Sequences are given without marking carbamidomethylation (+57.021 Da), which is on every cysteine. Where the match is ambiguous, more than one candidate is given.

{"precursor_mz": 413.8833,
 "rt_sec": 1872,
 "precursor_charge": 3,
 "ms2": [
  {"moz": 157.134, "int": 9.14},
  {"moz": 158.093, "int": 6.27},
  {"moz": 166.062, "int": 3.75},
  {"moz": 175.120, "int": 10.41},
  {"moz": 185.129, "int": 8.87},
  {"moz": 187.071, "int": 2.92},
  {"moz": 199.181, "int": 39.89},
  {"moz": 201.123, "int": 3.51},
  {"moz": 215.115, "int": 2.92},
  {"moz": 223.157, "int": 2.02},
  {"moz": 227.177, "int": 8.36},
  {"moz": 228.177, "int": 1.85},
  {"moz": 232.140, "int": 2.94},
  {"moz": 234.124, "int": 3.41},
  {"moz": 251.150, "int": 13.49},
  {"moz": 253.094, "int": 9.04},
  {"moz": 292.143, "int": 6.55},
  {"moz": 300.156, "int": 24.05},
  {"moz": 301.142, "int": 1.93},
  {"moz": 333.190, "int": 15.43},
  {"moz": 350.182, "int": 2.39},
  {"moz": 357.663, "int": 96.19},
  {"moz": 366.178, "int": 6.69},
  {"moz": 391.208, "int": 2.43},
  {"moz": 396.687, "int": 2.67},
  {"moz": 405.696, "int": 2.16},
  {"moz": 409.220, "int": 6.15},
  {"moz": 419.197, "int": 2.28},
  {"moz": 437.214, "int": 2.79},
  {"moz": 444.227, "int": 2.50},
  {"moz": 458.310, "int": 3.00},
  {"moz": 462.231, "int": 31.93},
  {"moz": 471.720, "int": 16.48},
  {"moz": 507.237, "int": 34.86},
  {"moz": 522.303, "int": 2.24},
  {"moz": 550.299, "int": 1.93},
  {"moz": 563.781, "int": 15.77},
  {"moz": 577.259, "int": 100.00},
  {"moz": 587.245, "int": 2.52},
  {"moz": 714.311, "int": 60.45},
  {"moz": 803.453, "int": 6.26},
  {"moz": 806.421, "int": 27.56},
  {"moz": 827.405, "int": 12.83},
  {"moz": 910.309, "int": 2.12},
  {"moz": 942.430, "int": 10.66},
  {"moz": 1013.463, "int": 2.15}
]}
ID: ILADLHDETGR
Confidence: 99%
Monoisotopic mass: 1238.6255 Da; Mass error: +2.1 ppm; Share of listed intensity explained: 87%; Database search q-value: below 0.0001; From protein: Peptidase, M20/M25/M40 family (BruAb1_0118, Q57FQ0); Organism: Brucella abortus; Order not fixed by the main ion series: none
Annotated peaks:
m/z 157.13: int LA-CO
m/z 158.09: y(1)-NH3+
m/z 175.12: y(1)+
m/z 185.13: int LA
m/z 187.07: int AD
m/z 199.18: a(2)+
m/z 215.12: y(2)-NH3+
m/z 223.16: int LH-CO
m/z 227.18: b(2)+
m/z 232.14: y(2)+
m/z 251.15: int LH
m/z 253.09: int HD
m/z 300.16: int LAD
m/z 333.19: y(3)+
m/z 357.66: y(6)++
m/z 366.18: int DLH
m/z 405.70: y(7)-NH3++
m/z 437.21: int ADLH
m/z 444.23: y(4)-H2O+
m/z 462.23: y(4)+
m/z 471.72: y(8)++
m/z 507.24: y(9)++
m/z 563.78: y(10)++
m/z 577.26: y(5)+
m/z 714.31: y(6)+
m/z 827.41: y(7)+
m/z 942.43: y(8)+
m/z 1013.46: y(9)+

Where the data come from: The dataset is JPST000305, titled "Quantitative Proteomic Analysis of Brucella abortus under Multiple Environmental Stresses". The sample is from Brucella abortus. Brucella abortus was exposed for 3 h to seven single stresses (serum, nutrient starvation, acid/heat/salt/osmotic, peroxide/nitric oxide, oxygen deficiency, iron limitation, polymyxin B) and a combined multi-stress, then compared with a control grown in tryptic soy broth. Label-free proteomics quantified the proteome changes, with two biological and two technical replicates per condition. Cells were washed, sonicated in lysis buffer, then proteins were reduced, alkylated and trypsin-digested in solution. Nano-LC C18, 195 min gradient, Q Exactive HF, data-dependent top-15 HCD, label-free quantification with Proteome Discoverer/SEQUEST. Sample details: strain: 104-M; material: cells. Proteolysis was carried out with trypsin.